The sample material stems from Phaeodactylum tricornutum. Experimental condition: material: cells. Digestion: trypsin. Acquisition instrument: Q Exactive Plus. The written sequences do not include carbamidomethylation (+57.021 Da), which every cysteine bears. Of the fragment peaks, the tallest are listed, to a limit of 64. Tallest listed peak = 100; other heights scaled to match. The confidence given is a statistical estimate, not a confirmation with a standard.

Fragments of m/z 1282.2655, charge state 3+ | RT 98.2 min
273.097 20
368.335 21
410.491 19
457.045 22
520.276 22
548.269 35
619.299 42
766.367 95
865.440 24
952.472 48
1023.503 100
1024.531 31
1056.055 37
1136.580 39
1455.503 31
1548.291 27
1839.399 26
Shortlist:
1. ASNTANDSSENAAEEPFLGATQNFELLASVFANDATK: 60%
Observed mass: 3843.775 Da
Explained peaks:
  548.27 y5+
  619.30 y6+
  766.37 y7+
  865.44 y8+
  952.47 y9+
  1023.50 y10+
  1136.58 y11+